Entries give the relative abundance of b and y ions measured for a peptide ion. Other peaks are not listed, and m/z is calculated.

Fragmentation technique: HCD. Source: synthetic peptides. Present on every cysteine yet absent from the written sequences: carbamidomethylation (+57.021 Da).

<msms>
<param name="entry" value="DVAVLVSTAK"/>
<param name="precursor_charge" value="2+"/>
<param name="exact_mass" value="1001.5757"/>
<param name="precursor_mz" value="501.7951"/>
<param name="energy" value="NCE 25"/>
<masses>147.113 215.103 218.150 286.140 309.695 319.198 359.229 385.208 394.747 406.230 444.282 498.292 505.298 597.361 618.382 684.393 717.451 788.488</masses>
<heights>1 51 1 45 1 3 1 18 3 10 1 6 21 2 63 1 36 100</heights>
<assignment>"y1" "b2" "y2" "b3" "y6++" "y3" "y7++" "b4" "y8++" "y4" "y9++" "b5" "y5" "b6" "y6" "b7" "y7" "y8"</assignment>
</msms>

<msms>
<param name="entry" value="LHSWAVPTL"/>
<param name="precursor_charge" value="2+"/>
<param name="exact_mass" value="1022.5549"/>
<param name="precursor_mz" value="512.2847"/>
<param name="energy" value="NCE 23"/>
<masses>132.102 233.150 251.150 330.202 338.182 347.687 396.214 429.271 446.737 524.262 595.299 694.367 791.420 892.468</masses>
<heights>7 5 5 74 1 1 4 2 6 1 11 100 2 9</heights>
<assignment>"y1" "y2" "b2" "y3" "b3" "b6++" "b7++" "y4" "b8++" "b4" "b5" "b6" "b7" "b8"</assignment>
</msms>

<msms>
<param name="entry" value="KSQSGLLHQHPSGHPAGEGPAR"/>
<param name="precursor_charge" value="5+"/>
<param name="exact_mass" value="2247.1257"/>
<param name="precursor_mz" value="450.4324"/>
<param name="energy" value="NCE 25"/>
<masses>172.108 175.119 200.619 246.156 343.209 372.868 377.696 378.188 400.230 423.874 426.240 431.225 434.230 446.225 474.736 488.246 490.270 498.924 512.247 518.252 529.273 531.274 549.941 554.953 558.799 566.778 586.294 587.636 601.330 606.643 607.325 616.975 635.308 635.654 635.982 657.331 679.352 699.337 714.414 747.882 754.384 979.532</masses>
<heights>3 6 3 4 9 5 76 100 24 2 2 5 3 2 3 11 20 51 34 11 7 11 21 3 31 22 66 4 12 5 4 3 4 21 27 12 11 3 4 4 12 4</heights>
<assignment>"y3++" "y1" "y4++" "y2" "y3" "b10+++" "y8++" "y12+++" "y4" "y13+++" "b8++" "b4" "b12+++" "y9++" "y10++" "b5" "b9++" "b14+++" "y15+++" "y11++" "y5" "b15+++" "y16+++" "b16+++" "b10++" "y12++" "y6" "y17+++" "b6" "y18+++" "b11++" "b18+++" "y13++" "y19+++" "b19+++" "y7" "b13++" "y14++" "b7" "b14++" "y8" "b9"</assignment>
</msms>